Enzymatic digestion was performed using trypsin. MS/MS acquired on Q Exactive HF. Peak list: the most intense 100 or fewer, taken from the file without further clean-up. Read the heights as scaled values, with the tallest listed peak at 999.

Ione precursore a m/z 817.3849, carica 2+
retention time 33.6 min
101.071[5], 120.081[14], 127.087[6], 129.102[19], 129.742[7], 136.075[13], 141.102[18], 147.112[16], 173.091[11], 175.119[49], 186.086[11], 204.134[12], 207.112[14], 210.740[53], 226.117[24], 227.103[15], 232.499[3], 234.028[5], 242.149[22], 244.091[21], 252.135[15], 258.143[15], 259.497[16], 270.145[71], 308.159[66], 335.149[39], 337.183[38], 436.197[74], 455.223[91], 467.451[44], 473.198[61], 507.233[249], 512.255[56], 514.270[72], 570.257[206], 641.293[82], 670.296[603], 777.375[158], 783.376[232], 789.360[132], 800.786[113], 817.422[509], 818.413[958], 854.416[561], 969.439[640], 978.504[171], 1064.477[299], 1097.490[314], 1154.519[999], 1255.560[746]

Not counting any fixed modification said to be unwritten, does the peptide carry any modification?
Yes, cyclisation to pyroglutamate on the N-terminus and carbamidomethylation on C14.

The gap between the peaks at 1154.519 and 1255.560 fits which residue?
A residue mass of 101.048, that of threonine (T), matches the observed gap of 101.041.

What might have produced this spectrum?
1. (pyro)-QVPATGQDAIYATC(cam)R 0.99

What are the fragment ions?
1154.519: y10 | 1255.560: y11 | 969.439: y8 | 670.296: y5 | 854.416: y7 | 1097.490: y9 | 507.233: y4 | 783.376: y6 | 455.223: int. PATGQ | 436.197: y3 | 270.145: int. PAT | 308.159: b3 | 175.119: y1 | 335.149: y2 | 244.091: int. QD | 252.135: int. PAT-H2O | 136.075: Y immonium | 173.091: int. AT | 186.086: int. GQ | 101.071: Q immonium

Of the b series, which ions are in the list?
b3.

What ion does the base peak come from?
m/z 1154.519 corresponds to y10, i.e. the last 10 residues (GQDAIYATCR), charge 1+.

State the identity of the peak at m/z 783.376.
The annotation at m/z 783.376 is y6, which stands for the last 6 residues (IYATCR), charge 1+.